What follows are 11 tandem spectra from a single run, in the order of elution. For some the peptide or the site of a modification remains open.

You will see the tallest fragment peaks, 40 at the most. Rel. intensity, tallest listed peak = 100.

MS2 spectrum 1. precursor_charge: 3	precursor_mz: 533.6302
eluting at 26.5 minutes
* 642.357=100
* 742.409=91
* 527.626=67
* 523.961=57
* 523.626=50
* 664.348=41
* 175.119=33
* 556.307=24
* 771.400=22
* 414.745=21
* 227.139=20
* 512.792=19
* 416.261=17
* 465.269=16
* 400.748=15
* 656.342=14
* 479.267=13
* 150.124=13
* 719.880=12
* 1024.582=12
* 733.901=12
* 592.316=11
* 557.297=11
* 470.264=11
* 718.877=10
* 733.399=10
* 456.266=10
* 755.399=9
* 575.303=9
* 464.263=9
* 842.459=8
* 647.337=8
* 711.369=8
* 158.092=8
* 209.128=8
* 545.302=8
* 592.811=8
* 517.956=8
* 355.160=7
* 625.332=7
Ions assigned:
175.12 y1
416.26 y3
545.30 y4
642.36 y5
771.40 y6
464.26 y7++
1024.58 y8
512.79 y8++
556.31 y9++
664.35 y11++
742.41 y12++
575.30 b5
414.75 b7++
479.27 b8++
592.32 b10++
656.34 b11++
158.09 y1-NH3
625.33 y5-NH3
733.40 y12-H2O++
733.90 y12-NH3++
470.26 b4-H2O
557.30 b5-H2O
647.34 b11-H2O++
527.63 prec-H2O+++
355.16 internal PEQ
Putative IDs:
#1 (me2)-SK(me2)SESPK(me2)EPEQLR (strong)
Theoretical neutral mass: 1597.8675 Da | Precursor error: +0.8 ppm | Cleavages seen: 11 of 12 | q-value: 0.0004 | Observed mass: 1597.869 Da

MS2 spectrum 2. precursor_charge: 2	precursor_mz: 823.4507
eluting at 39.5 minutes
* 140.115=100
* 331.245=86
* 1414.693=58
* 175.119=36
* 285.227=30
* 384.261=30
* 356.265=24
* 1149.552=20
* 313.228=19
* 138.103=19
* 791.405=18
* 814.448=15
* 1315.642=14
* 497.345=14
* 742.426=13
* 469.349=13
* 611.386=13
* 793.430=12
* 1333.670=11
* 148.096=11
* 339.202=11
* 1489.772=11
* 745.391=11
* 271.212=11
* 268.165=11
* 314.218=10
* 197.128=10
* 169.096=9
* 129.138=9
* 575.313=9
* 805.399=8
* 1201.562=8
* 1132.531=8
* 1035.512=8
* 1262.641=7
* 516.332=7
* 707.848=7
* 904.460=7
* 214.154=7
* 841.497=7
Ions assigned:
175.12 y1
331.25 y2
575.31 y4
805.40 y6
904.46 y7
1035.51 y8
1149.55 y9
1262.64 y10
1333.67 y11
1489.77 y13
745.39 y13++
214.15 b2
313.23 b3
384.26 b4
497.35 b5
611.39 b6
742.43 b7
841.50 b8
1315.64 b12
314.22 y2-NH3
1132.53 y9-NH3
197.13 b2-NH3
129.14 a1
285.23 a3
356.27 a4
469.35 a5
814.45 prec-H2O++
Putative IDs:
#1 K(me2)GVAINMVTEEDK(me2)R (weak)
#2 (me2)-KGVAINMVTEEDK(me2)R (weak)
Observed mass: 1644.887 Da

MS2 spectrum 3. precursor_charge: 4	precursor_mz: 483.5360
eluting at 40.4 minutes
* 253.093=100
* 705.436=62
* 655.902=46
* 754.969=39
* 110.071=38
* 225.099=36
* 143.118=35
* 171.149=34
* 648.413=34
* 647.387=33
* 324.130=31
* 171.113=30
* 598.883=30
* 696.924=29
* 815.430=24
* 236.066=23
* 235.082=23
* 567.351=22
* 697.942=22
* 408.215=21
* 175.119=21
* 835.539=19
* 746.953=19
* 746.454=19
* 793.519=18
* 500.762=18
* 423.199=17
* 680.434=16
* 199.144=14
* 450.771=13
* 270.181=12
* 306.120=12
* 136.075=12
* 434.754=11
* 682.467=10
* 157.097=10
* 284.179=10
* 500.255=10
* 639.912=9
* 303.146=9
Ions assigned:
835.54 y7
655.90 y11++
705.44 y12++
754.97 y13++
253.09 b2
324.13 b3
423.20 b4
647.39 y11-NH3++
696.92 y12-NH3++
746.45 y13-NH3++
235.08 b2-H2O
306.12 b3-H2O
225.10 a2
143.12 internal AV-CO
157.10 internal VG
171.11 internal AV
171.15 internal VV-CO
199.14 internal VV
270.18 internal AVV
110.07 H immonium
136.08 Y immonium
746.95 y13-NH3++ 13C
Putative IDs:
#1 DHAVVVGVYRPPPK(me2)VK(me2)N (very weak)
Observed mass: 1930.115 Da

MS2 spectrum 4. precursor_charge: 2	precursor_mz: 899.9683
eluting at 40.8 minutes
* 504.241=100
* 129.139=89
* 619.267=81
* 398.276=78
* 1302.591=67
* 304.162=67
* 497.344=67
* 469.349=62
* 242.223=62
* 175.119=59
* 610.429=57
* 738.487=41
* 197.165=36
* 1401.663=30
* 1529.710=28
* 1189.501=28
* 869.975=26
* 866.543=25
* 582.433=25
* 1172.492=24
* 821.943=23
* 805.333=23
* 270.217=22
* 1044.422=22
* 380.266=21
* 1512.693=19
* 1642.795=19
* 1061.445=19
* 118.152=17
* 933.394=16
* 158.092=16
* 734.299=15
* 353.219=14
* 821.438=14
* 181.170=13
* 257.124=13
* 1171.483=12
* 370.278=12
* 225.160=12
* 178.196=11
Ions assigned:
175.12 y1
304.16 y2
504.24 y4
619.27 y5
734.30 y6
805.33 y7
933.39 y8
1061.45 y9
1189.50 y10
1302.59 y11
1401.66 y12
1529.71 y13
1642.80 y14
270.22 b2
398.28 b3
497.34 b4
610.43 b5
738.49 b6
866.54 b7
158.09 y1-NH3
1044.42 y9-NH3
1171.48 y10-H2O
1172.49 y10-NH3
1512.69 y13-NH3
380.27 b3-H2O
129.14 a1
242.22 a2
370.28 a3
469.35 a4
582.43 a5
257.12 internal QQ
Putative IDs:
#1 K(me2)IQVLQQQADDAEER (moderate)
#2 (me2)-KIQVLQQQADDAEER (very weak)
Observed mass: 1797.922 Da

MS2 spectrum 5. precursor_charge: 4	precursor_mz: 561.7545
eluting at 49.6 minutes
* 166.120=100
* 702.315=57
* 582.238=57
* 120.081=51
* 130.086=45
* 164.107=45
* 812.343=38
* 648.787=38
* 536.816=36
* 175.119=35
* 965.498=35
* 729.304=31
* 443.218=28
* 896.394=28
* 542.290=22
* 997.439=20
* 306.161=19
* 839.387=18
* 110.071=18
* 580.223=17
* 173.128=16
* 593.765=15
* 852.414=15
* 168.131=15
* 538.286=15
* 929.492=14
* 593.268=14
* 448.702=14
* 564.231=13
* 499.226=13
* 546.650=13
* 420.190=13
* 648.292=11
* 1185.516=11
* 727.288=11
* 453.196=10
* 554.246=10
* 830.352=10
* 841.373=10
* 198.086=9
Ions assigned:
175.12 y1
306.16 y2
443.22 y3
542.29 y4
702.32 y5
839.39 y6
420.19 y6++
896.39 y7
448.70 y7++
997.44 y8
499.23 y8++
1185.52 y10
593.27 y10++
648.29 y11-H2O++
648.79 y11-NH3++
168.13 a1
110.07 H immonium
120.08 F immonium
593.77 y10++ 13C
Putative IDs:
#1 (me2+4)-YGDSEFTVQSTTGHC(cam)VHMR (strong)
Theoretical neutral mass: 2243.0037 Da | Precursor error: -6.6 ppm | Cleavages seen: 9 of 18 | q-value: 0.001 | Observed mass: 2242.989 Da

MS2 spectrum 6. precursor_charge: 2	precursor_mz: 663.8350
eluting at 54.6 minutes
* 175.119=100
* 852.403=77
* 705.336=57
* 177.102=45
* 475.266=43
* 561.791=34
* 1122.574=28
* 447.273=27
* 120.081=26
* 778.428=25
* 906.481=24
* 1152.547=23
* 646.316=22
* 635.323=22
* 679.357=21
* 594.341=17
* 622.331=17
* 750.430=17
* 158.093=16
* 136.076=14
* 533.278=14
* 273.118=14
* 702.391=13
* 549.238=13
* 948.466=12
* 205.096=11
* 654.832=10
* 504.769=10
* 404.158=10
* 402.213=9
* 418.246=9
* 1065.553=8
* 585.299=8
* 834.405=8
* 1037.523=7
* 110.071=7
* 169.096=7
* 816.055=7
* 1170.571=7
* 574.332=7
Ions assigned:
175.12 y1
549.24 y4
705.34 y6
852.40 y7
504.77 y8++
1065.55 y9
533.28 y9++
1122.57 y10
561.79 y10++
635.32 y11++
205.10 b2
475.27 b5
622.33 b6
679.36 b7
778.43 b8
906.48 b9
1037.52 b10
1152.55 b11
158.09 y1-NH3
273.12 y2-NH3
404.16 y3-NH3
177.10 a2
447.27 a5
594.34 a6
750.43 a8
654.83 prec-H2O++
418.25 internal FGGK(me2)
120.08 F immonium
Putative IDs:
#1 GFGGK(me2)FGVQMDR (strong)
Theoretical neutral mass: 1325.6550 Da | Precursor error: +0.3 ppm | Cleavages seen: 11 of 11 | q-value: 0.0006 | Observed mass: 1325.655 Da

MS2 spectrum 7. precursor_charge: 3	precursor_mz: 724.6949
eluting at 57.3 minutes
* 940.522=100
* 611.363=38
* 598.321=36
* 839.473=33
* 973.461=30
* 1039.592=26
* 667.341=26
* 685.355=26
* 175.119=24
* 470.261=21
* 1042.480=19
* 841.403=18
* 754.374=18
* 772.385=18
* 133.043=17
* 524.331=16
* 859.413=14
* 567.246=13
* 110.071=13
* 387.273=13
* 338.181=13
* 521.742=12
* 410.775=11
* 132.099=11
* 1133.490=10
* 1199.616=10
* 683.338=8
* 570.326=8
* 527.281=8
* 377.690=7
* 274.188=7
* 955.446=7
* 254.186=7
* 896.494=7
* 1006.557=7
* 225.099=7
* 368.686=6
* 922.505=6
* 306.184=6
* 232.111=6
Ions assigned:
175.12 y1
274.19 y2
387.27 y3
524.33 y4
611.36 y5
306.18 y5++
839.47 y7
940.52 y8
1039.59 y9
1199.62 y10
254.19 b2
470.26 b4
527.28 b5
598.32 b6
685.36 b7
772.39 b8
859.41 b9
973.46 b10
1133.49 b11
567.25 b11++
922.51 y8-H2O
667.34 b7-H2O
754.37 b8-H2O
377.69 b8-H2O++
841.40 b9-H2O
955.45 b10-H2O
570.33 a6
225.10 internal SH
338.18 internal ISH
110.07 H immonium
133.04 C(cam) immonium
Putative IDs:
#1 (me2)-KPTDGASSSNC(cam)VTDISHLVR (weak)
#2 K(me2)PTDGASSSNC(cam)VTDISHLVR (very weak)
Observed mass: 2171.063 Da

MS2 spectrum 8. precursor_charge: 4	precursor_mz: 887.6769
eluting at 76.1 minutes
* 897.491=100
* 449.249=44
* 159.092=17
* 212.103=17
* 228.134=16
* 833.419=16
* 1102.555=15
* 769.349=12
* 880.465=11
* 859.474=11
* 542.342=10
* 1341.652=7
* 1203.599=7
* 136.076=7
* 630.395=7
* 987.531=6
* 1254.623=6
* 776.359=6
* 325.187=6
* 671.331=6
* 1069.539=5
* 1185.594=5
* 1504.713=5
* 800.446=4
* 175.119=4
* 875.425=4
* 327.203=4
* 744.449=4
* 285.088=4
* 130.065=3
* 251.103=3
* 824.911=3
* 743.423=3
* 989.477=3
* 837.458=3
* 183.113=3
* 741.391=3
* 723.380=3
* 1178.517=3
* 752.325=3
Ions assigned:
175.12 y1
542.34 y4
743.42 y6
800.45 y7
897.49 y8
449.25 y8++
1069.54 y10
1254.62 y12
1341.65 y13
671.33 y13++
833.42 y16++
228.13 b2
327.20 b3
630.40 b5
744.45 b6
859.47 b7
987.53 b8
1102.56 b9
1203.60 b10
1504.71 b12
880.47 y8-NH3
824.91 y16-NH3++
1185.59 b10-H2O
212.10 internal NP
325.19 internal PNL
136.08 Y immonium
159.09 W immonium
Putative IDs:
#1 LNVFK(me2)NDQDTWDYTNPNLSGQGDPGSNPNK(me2)R (strong)
Theoretical neutral mass: 3546.6764 Da | Precursor error: +0.6 ppm | Cleavages seen: 18 of 30 | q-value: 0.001 | Observed mass: 3546.678 Da

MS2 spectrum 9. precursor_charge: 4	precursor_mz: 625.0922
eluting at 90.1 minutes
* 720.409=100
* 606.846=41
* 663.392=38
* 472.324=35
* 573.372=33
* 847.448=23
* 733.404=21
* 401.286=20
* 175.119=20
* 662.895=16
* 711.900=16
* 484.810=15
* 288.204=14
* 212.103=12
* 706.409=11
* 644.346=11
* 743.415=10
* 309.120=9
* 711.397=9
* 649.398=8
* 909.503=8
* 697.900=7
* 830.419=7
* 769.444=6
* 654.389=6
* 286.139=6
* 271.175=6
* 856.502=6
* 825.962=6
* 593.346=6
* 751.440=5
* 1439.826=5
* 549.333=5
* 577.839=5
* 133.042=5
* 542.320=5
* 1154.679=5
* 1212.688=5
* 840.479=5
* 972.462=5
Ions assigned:
175.12 y1
288.20 y2
401.29 y3
472.32 y4
573.37 y5
733.40 y6
847.45 y7
286.14 b3
542.32 b10++
1212.69 b11
606.85 b11++
663.39 b12++
1439.83 b13
720.41 b13++
825.96 b15++
271.18 y2-NH3
830.42 y7-NH3
654.39 b12-H2O++
711.40 b13-H2O++
711.90 b13-NH3++
212.10 internal NP
133.04 C(cam) immonium
Putative IDs:
#1 DGIADVK(me2)K(me2)SLELNPNNC(cam)TALLR (moderate)
Observed mass: 2496.340 Da

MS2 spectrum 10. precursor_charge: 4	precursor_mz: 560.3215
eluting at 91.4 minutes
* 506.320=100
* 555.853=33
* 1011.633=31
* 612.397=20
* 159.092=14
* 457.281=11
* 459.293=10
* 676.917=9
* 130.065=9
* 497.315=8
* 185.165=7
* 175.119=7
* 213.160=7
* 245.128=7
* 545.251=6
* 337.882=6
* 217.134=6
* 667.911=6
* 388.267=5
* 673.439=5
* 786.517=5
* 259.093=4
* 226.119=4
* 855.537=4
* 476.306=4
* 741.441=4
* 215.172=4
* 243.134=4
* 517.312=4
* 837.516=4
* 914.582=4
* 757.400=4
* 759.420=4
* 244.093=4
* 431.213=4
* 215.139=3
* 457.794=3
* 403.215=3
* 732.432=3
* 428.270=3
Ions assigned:
175.12 y1
388.27 y3
517.31 y4
673.44 y5
786.52 y6
914.58 y7
457.79 y7++
1011.63 y8
506.32 y8++
337.88 y8+++
555.85 y9++
612.40 y10++
676.92 y11++
741.44 y12++
213.16 b2
457.28 b4
757.40 b6
497.32 y8-H2O++
667.91 y11-H2O++
732.43 y12-H2O++
185.17 a2
215.14 internal EI-CO
217.13 internal PF-CO
226.12 internal PQ
243.13 internal EI
244.09 internal NE
245.13 internal PF
259.09 internal EE
545.25 internal PFWN
159.09 W immonium
Putative IDs:
#1 (me2)-ALPFWNEEIVPQIK(me2)EGK(me2)R (strong)
Theoretical neutral mass: 2237.2572 Da | Precursor error: -0.1 ppm | Cleavages seen: 13 of 17 | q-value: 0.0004 | Observed mass: 2237.257 Da

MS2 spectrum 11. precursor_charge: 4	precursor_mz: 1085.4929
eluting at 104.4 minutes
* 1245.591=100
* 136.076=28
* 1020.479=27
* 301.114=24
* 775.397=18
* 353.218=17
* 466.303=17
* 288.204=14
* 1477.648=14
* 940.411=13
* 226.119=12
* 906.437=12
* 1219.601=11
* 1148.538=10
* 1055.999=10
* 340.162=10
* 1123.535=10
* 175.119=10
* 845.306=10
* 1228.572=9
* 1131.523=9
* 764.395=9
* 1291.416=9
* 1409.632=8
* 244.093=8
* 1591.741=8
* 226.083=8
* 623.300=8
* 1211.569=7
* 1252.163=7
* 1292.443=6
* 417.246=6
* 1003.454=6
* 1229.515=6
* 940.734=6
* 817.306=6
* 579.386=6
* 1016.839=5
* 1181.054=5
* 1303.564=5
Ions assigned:
175.12 y1
288.20 y2
417.25 y3
775.40 y6
906.44 y7
1020.48 y8
1148.54 y9
1245.59 y10
623.30 y10++
1016.84 y25+++
244.09 b2
301.11 b3
845.31 b7
1003.45 y8-NH3
1228.57 y10-NH3
226.08 b2-H2O
226.12 internal PQ
340.16 internal PQN
136.08 Y immonium
Putative IDs:
#1 (ac)-SNGYEDHMAEDC(cam)RDDIGRTNLIVNYLPQNMTQEELR (weak)
Observed mass: 4337.942 Da

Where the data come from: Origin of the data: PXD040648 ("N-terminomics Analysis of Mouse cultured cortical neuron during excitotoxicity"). In terms of species, the sample is from Mus musculus. The study asks which neuronal proteins are proteolytically processed during glutamate-induced excitotoxicity, using N-terminomics (TAILS) on cultured mouse cortical neurons. Untreated neurons and neurons treated with 100 µM glutamate, with or without 20 µM calpeptin, for 30 or 240 min were differentially dimethyl-labelled and combined 1:1, in three biological replicates. These runs appear to be fractions of a calpeptin plus glutamate, 240 min, replicate 3 mix. Sample conditions: strain: C57BL/6; material: primary cortical neurons (embryonic, 7 days in vitro); medium: neurobasal medium with B27; extract: N-terminal peptide enrichment (TAILS); fraction: fraction 2. Enzyme used for proteolysis: trypsin. Measured on LTQ Orbitrap (HCD).